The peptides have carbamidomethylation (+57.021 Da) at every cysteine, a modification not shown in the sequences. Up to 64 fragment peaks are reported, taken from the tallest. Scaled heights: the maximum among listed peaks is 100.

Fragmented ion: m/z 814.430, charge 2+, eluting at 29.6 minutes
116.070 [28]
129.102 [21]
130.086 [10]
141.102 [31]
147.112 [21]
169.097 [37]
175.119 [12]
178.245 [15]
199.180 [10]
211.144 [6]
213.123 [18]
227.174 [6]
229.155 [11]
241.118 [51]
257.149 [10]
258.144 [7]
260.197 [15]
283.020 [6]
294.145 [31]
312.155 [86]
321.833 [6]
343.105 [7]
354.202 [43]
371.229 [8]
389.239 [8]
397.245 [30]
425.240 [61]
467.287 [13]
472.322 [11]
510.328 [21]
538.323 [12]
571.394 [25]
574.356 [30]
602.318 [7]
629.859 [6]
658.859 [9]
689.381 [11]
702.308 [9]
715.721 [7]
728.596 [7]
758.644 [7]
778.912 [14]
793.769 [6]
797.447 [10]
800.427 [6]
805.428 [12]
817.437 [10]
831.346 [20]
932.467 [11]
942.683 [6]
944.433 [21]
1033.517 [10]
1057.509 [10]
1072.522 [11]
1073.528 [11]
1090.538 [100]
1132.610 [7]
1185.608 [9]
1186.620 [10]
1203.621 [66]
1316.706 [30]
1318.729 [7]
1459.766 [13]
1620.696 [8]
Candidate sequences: {"APE[+14.0157]LLGTDQDGKEIK": "90%"}
Modifications: methylation on E3
Formula: C70H118N18O26
Share of listed intensity explained: 78%
Bonds covered: 13 of 14
Neutral mass: 1626.845 Da
Stretches of unproven order: G11-K12
Identified fragments: 129.10 [y1-H2O+]; 130.09 [y1-NH3+]; 141.10 [a2+]; 147.11 [y1+]; 169.10 [b2+]; 199.18 [int LL-CO]; 213.12 [int PE[+14.0157]-CO]; 227.17 [int LL]; 229.16 [int E[+14.0157]L-CO]; 241.12 [int PE[+14.0157]]; 257.15 [int E[+14.0157]L]; 258.14 [int KE]; 260.20 [y2+]; 294.15 [b3-H2O+]; 312.16 [b3+]; 354.20 [int PE[+14.0157]L]; 371.23 [y3-H2O+]; 389.24 [y3+]; 397.25 [a4+]; 425.24 [b4+]; 467.29 [int PE[+14.0157]LL]; 510.33 [a5+]; 538.32 [b5+]; 574.36 [y5+]; 602.32 [y11++]; 658.86 [y12++]; 689.38 [y6+]; 778.91 [y14++]; 805.43 [p-H2O++]; 817.44 [y7+]; 932.47 [y8+]; 1033.52 [y9+]; 1072.52 [y10-H2O+]; 1073.53 [y10-H2O+ iso1]; 1090.54 [y10+]; 1185.61 [y11-H2O+]; 1186.62 [y11-H2O+ iso1]; 1203.62 [y11+]; 1316.71 [y12+]; 1459.77 [y13+]

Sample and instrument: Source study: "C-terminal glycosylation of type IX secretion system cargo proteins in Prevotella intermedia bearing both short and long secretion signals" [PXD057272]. The sample comes from Prevotella intermedia ATCC 25611 = DSM 20706. Sample details: strain: ATCC 25611; medium: brain-heart infusion and tryptic soy broth with hemin, vitamin K and cysteine; time: 24 h growth. The digesting enzyme was trypsin. MS used: Orbitrap Fusion Lumos.